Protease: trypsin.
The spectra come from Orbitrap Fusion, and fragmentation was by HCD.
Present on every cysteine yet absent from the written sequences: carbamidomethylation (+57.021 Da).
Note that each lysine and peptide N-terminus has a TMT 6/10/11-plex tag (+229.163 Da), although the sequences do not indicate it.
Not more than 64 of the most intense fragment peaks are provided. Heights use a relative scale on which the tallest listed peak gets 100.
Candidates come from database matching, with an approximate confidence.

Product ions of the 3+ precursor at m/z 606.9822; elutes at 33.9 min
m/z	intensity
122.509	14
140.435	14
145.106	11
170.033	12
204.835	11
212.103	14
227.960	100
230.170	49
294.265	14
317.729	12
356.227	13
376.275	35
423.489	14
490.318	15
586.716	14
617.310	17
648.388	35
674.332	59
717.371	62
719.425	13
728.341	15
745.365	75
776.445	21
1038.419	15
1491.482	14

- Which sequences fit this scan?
  1) ESGNGAPNSGASANK (very high, 99%)

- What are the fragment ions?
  {"y1": 376.275, "y2": 490.318, "y4": 648.388, "y5": 719.425, "y6": 776.445, "b4": 617.310, "b5": 674.332, "b6": 745.365, "b6-NH3": 728.341, "a6": 717.371, "int(PN)": 212.103, "cleaved tag": 230.170}

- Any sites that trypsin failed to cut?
  No missed sites.

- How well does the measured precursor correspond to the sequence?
  Referenced to the computed m/z of 606.9831, the error is -1.4 ppm.

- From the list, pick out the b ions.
  b4, b5 and b6.